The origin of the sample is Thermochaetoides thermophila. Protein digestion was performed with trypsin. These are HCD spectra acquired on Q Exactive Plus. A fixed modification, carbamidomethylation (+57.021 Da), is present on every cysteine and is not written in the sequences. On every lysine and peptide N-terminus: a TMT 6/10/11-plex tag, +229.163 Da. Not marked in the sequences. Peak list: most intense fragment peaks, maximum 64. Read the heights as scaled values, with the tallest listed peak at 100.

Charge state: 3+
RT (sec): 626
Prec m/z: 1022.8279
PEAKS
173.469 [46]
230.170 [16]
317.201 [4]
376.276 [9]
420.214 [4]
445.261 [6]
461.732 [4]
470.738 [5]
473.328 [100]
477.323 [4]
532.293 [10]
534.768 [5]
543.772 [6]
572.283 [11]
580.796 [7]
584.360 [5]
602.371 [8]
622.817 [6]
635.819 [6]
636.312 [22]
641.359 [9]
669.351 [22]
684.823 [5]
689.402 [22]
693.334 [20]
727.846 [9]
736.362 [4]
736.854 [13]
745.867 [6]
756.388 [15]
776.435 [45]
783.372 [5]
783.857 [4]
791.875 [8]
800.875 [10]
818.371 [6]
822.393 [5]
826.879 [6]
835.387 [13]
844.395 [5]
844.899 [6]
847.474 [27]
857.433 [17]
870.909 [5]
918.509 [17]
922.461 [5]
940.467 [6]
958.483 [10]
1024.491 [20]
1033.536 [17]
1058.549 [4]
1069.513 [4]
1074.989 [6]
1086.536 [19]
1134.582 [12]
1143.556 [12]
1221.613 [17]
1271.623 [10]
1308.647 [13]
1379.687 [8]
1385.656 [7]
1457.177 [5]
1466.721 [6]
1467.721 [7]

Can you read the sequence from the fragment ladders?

Precursor at m/z 1022.8279 and 3+, hence neutral mass 3065.462 Da.

The y ladder begins at 19.018 (water plus a proton) and is read from the C-terminus:
y1 376.276: +357.258 = K(+229.16)
y2 473.328: +97.052 = P
y3 602.371: +129.043 = E
y4 689.402: +87.031 = S
y5 776.435: +87.033 = S
y6 847.474: +71.039 = A
y7 918.509: +71.035 = A
y8 1033.536: +115.027 = D
y9 1134.582: +101.046 = T
y10 1221.613: +87.031 = S
y11 1308.647: +87.034 = S
y12 1379.687: +71.040 = A
y13 1466.721: +87.034 = S
Remainder from the last y ion to MH+: 1599.75 = an unread stretch

The b series goes from the N-terminus, and its starting value is a proton (1.007):
b1 317.201: +316.194 = S with the terminal +229.16
b2 445.261: +128.060 = Q
b3 532.293: +87.032 = S
b4 669.351: +137.058 = H
b5 756.388: +87.037 = S
b6 857.433: +101.045 = T
b7 958.483: +101.050 = T
b8 1086.536: +128.053 = Q
b9 1143.556: +57.020 = G
b10 1271.623: +128.067 = Q
b11 1385.656: +114.033 = N

The complement of y 1466.721 lies 215.10 from b 1385.656: perhaps N + T, or Q + S (order unknown)

Partial sequence: SQSHSTTQGQN{215.10}SASSTDAASSEPK.

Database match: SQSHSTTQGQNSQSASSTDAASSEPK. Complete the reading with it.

SQ weighs 215.091, for the gap of 215.10.
Its calculated mass is 3065.454 Da, and the precursor gives 3065.462.

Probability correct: 99%
Fragment assignments: 230.17 = cleaved tag | 317.20 = b1 | 376.28 = y1 | 420.21 = b6-H2O 2+ | 445.26 = b2 | 470.74 = b7-H2O 2+ | 473.33 = y2 | 532.29 = b3 | 534.77 = b8-H2O 2+ | 543.77 = b8 2+ | 572.28 = b9 2+ | 584.36 = y3-H2O | 602.37 = y3 | 636.31 = b10 2+ | 641.36 = a4 | 669.35 = b4 | 684.82 = b11-NH3 2+ | 689.40 = y4 | 693.33 = b11 2+ | 727.85 = b12-H2O 2+ | 736.85 = b12 2+ | 756.39 = b5 | 776.44 = y5 | 791.88 = b13-H2O 2+ | 800.88 = b13 2+ | 835.39 = b14-H2O 2+ | 844.40 = b14 2+ | 844.90 = b14 2+ iso1 | 847.47 = y6 | 857.43 = b6 | 870.91 = b15-H2O 2+ | 918.51 = y7 | 940.47 = b7-H2O | 958.48 = b7 | 1033.54 = y8 | 1058.55 = a8 | 1069.51 = b8-NH3 | 1074.99 = b19 2+ | 1086.54 = b8 | 1134.58 = y9 | 1143.56 = b9 | 1221.61 = y10 | 1271.62 = b10 | 1308.65 = y11 | 1379.69 = y12 | 1385.66 = b11 | 1466.72 = y13 | 1467.72 = y13 iso1